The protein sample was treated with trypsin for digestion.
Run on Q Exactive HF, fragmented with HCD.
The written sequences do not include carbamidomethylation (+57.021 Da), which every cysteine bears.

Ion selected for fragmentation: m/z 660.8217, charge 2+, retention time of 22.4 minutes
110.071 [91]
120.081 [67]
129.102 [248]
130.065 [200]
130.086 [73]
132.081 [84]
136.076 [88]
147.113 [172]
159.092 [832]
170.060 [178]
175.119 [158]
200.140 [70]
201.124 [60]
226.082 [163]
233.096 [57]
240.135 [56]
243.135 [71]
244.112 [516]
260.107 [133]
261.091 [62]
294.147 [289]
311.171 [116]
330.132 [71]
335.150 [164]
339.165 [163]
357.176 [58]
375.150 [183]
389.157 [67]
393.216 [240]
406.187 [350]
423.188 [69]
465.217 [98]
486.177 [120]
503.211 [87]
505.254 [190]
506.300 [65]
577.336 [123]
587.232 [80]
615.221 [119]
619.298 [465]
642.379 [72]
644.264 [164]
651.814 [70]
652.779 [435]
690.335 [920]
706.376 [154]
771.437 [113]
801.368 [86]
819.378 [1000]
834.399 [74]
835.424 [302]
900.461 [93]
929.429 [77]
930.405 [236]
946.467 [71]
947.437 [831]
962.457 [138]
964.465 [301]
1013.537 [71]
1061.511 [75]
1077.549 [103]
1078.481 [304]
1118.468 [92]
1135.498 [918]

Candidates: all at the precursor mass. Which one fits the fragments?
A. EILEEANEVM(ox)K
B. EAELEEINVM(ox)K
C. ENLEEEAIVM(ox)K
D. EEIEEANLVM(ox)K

C.

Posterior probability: 99%
Peaks accounted for: 129.102 y(1)-H2O | 130.086 y(1)-NH3 | 147.113 y(1) | 226.082 b(2)-H2O | 294.147 y(2) | 330.132 EEA internal | 339.165 b(3)-H2O | 357.176 b(3) | 393.216 y(3) | 506.300 y(4) | 577.336 y(5) | 642.379 y(6)-CH4SO | 651.814 prec-H2O²⁺ | 706.376 y(6) | 835.424 y(7) | 900.461 y(8)-CH4SO | 947.437 y(8)-NH3 | 964.465 y(8) | 1077.549 y(9)
Another precursor seems to contribute: WGMQEANVACR (2+, m/z 661.29): 175.119 y(1) | 335.150 y(2) | 375.150 b(3) | 406.187 y(3) | 505.254 y(4) | 619.298 y(5) | 690.335 y(6) | 819.378 y(7) | 1078.481 y(9) | 1135.498 y(10)